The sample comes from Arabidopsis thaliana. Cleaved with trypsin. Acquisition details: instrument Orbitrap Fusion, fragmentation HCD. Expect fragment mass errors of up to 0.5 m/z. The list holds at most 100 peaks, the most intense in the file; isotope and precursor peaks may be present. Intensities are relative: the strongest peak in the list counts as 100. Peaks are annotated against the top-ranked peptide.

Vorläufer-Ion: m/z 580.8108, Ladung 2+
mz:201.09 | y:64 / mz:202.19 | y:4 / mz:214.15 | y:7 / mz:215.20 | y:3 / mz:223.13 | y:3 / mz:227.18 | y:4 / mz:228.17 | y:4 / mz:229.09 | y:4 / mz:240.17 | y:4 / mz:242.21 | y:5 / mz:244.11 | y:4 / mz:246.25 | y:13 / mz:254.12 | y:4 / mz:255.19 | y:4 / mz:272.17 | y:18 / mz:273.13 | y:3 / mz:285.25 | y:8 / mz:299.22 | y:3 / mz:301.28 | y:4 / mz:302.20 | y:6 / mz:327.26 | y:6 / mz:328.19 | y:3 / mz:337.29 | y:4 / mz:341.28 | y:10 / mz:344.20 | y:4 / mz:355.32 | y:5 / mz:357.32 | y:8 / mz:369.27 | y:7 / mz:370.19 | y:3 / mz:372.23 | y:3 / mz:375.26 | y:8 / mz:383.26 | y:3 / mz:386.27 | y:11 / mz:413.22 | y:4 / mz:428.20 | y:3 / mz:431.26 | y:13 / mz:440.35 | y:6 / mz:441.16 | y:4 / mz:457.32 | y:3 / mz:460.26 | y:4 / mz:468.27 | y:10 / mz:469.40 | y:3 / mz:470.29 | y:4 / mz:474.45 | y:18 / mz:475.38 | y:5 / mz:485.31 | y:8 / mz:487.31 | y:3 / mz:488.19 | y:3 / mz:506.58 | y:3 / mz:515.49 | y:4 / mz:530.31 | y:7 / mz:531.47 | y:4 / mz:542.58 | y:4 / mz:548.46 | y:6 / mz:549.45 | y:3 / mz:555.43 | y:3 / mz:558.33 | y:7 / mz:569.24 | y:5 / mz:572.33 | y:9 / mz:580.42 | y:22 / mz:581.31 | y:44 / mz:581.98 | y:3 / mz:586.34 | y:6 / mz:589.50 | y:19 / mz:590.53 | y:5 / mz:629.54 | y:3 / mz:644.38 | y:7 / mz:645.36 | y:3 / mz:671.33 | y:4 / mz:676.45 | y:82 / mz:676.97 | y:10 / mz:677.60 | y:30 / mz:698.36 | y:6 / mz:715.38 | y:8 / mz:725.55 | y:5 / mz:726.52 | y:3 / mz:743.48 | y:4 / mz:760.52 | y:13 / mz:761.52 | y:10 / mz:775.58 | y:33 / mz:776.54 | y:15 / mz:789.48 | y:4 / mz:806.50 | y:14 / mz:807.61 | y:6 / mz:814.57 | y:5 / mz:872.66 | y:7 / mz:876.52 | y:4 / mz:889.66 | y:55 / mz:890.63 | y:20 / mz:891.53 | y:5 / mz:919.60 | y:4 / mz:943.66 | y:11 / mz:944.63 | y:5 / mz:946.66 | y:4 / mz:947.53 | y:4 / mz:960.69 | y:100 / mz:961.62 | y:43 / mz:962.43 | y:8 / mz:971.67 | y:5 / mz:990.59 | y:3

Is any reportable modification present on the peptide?
No, none to report.

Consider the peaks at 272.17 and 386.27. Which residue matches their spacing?
Measured gap 114.10 versus residue mass 114.04: a match to asparagine (N).

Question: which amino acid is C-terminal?
Residue: lysine (K).

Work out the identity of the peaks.
246.25: y2, 375.26: y3, 474.45: y4, 589.50: y5, 676.45: y6, 775.58: y7, 889.66: y8, 960.69: y9, 201.09: b2, 272.17: b3, 386.27: b4, 485.31: b5, 357.32: y3-H2O, 943.66: y9-NH3, 369.27: b4-NH3, 468.27: b5-NH3, 555.43: b6-NH3, 469.40: b5-NH3 isotope, 475.38: y4 isotope, 590.53: y5 isotope, 776.54: y7 isotope, 890.63: y8 isotope, 944.63: y9-NH3 isotope, 961.62: y9 isotope

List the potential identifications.
SLANVSDVEVK (confidence 99%)

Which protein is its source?
FGGY carbohydrate kinase domain-containing protein (C24_LOCUS19723, A0A5S9XZF4), residues 73 to 83; it is shared, with other genes numbering 5.

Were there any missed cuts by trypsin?
There are none.

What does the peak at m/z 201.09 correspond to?
Ion: b2. m/z: 201.09. Corresponds to the first 2 residues (SL), charge 1+.